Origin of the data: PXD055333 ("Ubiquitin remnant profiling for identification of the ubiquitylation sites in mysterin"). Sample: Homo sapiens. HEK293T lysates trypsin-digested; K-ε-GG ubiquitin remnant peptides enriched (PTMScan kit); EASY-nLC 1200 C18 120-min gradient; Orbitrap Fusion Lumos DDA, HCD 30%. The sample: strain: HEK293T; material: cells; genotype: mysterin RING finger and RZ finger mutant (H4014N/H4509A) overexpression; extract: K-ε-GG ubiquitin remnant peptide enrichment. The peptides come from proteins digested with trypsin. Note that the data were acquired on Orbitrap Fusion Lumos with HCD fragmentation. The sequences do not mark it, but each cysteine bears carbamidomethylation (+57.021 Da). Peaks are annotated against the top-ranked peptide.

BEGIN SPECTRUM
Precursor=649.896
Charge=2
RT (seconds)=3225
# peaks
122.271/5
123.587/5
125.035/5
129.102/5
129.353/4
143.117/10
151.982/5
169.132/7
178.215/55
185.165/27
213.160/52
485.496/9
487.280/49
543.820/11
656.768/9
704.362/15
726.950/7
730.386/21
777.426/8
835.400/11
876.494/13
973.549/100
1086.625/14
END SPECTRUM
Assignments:
777.426  y5
876.494  y6
973.549  y7
487.280  y7²⁺
1086.625  y8
543.820  y8²⁺
213.160  b2
129.102  y1-H2O
185.165  a2
730.386  internal PVK(+114.04)QY
Sequences that fit:
1) VLIPVK(+114.04)QYPK, 85%
Modifications: a diglycine remnant of ubiquitin on K6
Monoisotopic mass: 1297.7758 Da
Intensity explained: 67%
Bonds covered: 4 of 9
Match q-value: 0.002
Observed mass: 1297.777 Da
Order not shown by the fragments: V1-L2, K6-K10